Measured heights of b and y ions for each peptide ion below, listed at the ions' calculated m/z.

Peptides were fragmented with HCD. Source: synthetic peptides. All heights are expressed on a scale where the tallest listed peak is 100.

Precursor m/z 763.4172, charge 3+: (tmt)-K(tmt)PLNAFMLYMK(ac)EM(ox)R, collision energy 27
175.119	11	y1
294.218	24	b1++
322.154	18	y2
376.675	6	y5++
399.286	11	b3++
451.197	7	y3
456.308	23	b4++
458.207	6	y6++
491.826	49	b5++
514.749	5	y7++
565.360	88	b6++
587.428	17	b1
621.302	13	y4
630.881	96	b7++
687.423	100	b8++
752.343	27	y5
768.954	53	b9++
834.474	14	b10++
851.412	17	y13++
915.406	29	y6
919.527	12	b11++
984.049	18	b12++
1028.490	20	y7
1057.566	4	b13++
1159.531	13	y8
1306.599	5	y9

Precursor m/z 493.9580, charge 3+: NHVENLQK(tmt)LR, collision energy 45
175.119	92	y1
252.109	100	b2
288.203	12	y2
351.178	10	b3
387.263	8	y4++
443.805	10	y5++
480.220	6	b4
500.827	21	y6++
565.348	29	y7++
594.263	2	b5
614.882	23	y8++
645.461	2	y3
773.519	8	y4
886.604	4	y5
1000.646	6	y6
1129.689	4	y7

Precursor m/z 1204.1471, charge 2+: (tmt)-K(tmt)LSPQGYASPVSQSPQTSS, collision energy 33
193.082	1	y2
294.130	2	y3
422.188	4	y4
519.241	100	y5
587.428	23	b1
606.273	30	y6
695.908	43	b9++
700.512	18	b2
734.332	3	y7
744.435	2	b10++
787.544	36	b3
793.969	31	b11++
821.364	6	y8
837.485	14	b12++
901.514	20	b13++
945.030	34	b14++
993.557	2	b15++
1012.656	15	b5
1017.485	14	y10
1057.586	10	b16++
1069.677	8	b6
1104.517	4	y11
1108.110	5	b17++
1151.626	3	b18++
1232.740	20	b7
1303.777	27	b8
1390.809	38	b9
1586.931	13	b11
1673.963	4	b12
1802.021	5	b13
1889.053	5	b14

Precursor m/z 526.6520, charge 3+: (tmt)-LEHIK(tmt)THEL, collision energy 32
132.102	3	y1
261.145	3	y2
305.182	16	b3++
343.254	5	b1
361.724	5	b4++
398.203	24	y3
428.758	13	y5++
472.297	24	b2
485.300	13	y6++
499.251	19	y4
540.352	100	b5++
553.830	8	y7++
590.876	63	b6++
609.356	34	b3
659.406	24	b7++
722.440	6	b4
723.927	2	b8++
856.509	11	y5
969.593	2	y6

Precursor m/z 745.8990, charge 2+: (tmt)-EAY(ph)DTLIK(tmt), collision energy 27
359.213	41	b1
376.276	100	y1
430.250	10	b2
489.360	36	y2
602.444	9	y3
673.280	8	b3
703.492	60	y4
788.307	68	b4
818.518	8	y5
889.354	9	b5
1002.438	16	b6
1061.548	9	y6
1115.522	48	b7
1132.585	27	y7

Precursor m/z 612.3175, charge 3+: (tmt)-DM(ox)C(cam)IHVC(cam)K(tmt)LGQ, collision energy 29
147.076	37	y1
345.197	27	b1
451.707	95	b5++
467.273	10	y6++
492.233	4	b2
501.241	21	b6++
535.803	28	y7++
581.256	13	b7++
592.345	9	y8++
652.263	24	b3
674.440	16	y4
745.878	8	y10++
765.347	34	b4
834.471	100	y5
902.406	7	b5
933.539	60	y6
1070.598	10	y7

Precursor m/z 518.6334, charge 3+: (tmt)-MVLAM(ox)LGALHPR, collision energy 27
175.119	4	y1
205.119	10	y3++
261.661	8	y4++
272.172	43	y2
297.180	7	y5++
325.690	28	y6++
361.211	2	b1
382.232	24	y7++
409.231	35	y3
455.750	18	y8++
460.279	15	b2
491.269	8	y9++
522.315	32	y4
573.363	29	b3
593.352	30	y5
641.864	15	b10++
644.400	79	b4
650.373	100	y6
763.457	38	y7
791.436	42	b5
904.520	4	b6
910.493	3	y8
961.541	2	b7
1032.578	4	b8
1145.662	4	b9

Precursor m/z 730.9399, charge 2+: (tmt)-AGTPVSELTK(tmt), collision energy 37
301.207	38	b1
358.229	44	b2
376.276	56	y1
459.276	100	b3
477.323	45	y2
501.805	2	y7++
556.329	1	b4
590.407	36	y3
655.398	24	b5
719.450	17	y4
742.430	14	b6
806.482	42	y5
871.472	32	b7
905.551	7	y6
984.556	19	b8
1002.603	73	y7
1085.604	10	b9
1103.651	11	y8
1160.672	16	y9

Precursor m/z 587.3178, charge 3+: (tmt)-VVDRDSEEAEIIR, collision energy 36
175.119	39	y1
288.203	4	y2
329.239	7	b1
350.221	5	b4++
401.287	15	y3
407.735	20	b5++
428.307	7	b2
451.251	3	b6++
515.772	9	b7++
530.330	7	y4
543.334	19	b3
580.293	18	b8++
601.367	22	y5
609.310	31	y10++
615.812	19	b9++
666.823	8	y11++
680.333	100	b10++
716.357	12	y12++
730.409	18	y6
736.875	30	b11++
793.417	13	b12++
859.452	8	y7
946.484	13	y8
1061.511	8	y9
1359.659	6	b10

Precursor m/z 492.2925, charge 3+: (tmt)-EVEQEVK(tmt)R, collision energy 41
175.119	100	y1
316.226	21	y3++
359.213	42	b1
444.777	28	y5++
458.281	49	b2
509.298	9	y6++
558.832	25	y7++
587.324	51	b3
715.382	29	b4
844.425	35	b5
943.493	12	b6
1017.589	11	y6

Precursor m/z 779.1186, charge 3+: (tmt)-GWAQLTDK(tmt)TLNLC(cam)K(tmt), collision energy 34
287.192	19	b1
376.276	32	y1
473.271	19	b2
536.306	26	y2
544.308	18	b3
649.390	15	y3
667.915	100	y7++
672.367	18	b4
679.895	16	b8++
725.429	10	y8++
730.419	21	b9++
763.433	27	y4
775.952	13	y9++
785.451	11	b5
786.961	18	b10++
832.495	10	y10++
843.983	18	b11++
876.517	10	y5
896.524	6	y11++
900.525	8	b12++
932.042	13	y12++
977.565	6	y6
980.540	5	b13++
1001.525	27	b7
1025.082	5	y13++

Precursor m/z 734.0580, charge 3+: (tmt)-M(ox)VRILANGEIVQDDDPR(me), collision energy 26
189.135	2	y1
286.187	100	y2
401.214	1	y3
516.241	1	y4
615.347	2	b9++
671.889	2	b10++
721.424	3	b11++
785.453	2	b12++
842.966	3	b13++
900.480	2	b14++
957.993	66	b15++

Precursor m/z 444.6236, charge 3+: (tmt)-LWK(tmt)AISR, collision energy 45
175.119	100	y1
262.151	15	y2
343.254	47	b1
375.235	9	y3
402.269	5	y5++
443.799	56	b3++
446.272	19	y4
479.318	18	b4++
495.308	9	y6++
529.334	21	b2
535.860	1	b5++
803.530	6	y5
886.591	2	b3
989.609	3	y6